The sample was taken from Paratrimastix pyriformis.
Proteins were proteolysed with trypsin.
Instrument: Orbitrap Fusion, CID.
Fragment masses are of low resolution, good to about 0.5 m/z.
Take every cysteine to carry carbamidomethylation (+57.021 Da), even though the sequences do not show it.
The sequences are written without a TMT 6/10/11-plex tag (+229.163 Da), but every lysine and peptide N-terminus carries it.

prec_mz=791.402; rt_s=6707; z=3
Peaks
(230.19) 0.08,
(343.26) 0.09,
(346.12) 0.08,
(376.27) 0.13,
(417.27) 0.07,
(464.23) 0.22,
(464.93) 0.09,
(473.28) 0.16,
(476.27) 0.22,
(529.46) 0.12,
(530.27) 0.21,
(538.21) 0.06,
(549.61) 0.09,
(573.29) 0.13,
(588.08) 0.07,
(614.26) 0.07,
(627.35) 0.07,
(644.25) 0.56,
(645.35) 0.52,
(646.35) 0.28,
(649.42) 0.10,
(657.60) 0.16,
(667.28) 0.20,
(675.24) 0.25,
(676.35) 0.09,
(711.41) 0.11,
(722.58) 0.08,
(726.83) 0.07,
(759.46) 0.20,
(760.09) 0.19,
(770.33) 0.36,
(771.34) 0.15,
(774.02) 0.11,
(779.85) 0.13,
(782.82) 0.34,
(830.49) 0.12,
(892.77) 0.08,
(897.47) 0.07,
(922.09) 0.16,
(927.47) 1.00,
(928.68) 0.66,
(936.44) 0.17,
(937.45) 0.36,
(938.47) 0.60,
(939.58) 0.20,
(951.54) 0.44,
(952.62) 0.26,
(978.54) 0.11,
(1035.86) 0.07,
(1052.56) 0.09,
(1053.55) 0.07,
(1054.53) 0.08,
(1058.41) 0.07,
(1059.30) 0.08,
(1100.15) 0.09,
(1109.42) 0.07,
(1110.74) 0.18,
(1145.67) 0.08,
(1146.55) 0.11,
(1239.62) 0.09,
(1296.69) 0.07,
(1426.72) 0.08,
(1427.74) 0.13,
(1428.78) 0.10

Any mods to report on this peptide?
No, nothing to report.

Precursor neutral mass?
The calculation (m/z − 1.00728) × 3 returns 2371.184 Da.

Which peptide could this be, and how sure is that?
VSATSIYFESMPYHLNQR
Assignment confidence: 0.99

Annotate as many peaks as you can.
* 417.27 = y3
* 464.23 = y7++
* 476.27 = b7++
* 530.27 = y4
* 573.29 = y9++
* 614.26 = b9++
* 667.28 = y5
* 675.24 = b5
* 676.35 = b5 M+1
* 711.41 = y11++
* 830.49 = y6
* 892.77 = y14++
* 922.09 = b14++
* 927.47 = y7
* 951.54 = b7
* 952.62 = b7 M+1
* 978.54 = b15++
* 1058.41 = y8
* 1145.67 = y9
* 1296.69 = b10-H2O

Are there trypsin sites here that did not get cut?
No site was missed.

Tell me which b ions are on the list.
b5, b7, b9, b14 and b15.

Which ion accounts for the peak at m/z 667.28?
The peak at m/z 667.28 comes from y5, that is, the last 5 residues (HLNQR), charge 1+.

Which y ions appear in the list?
y3, y4, y5, y6, y7, y8, y9, y11 and y14.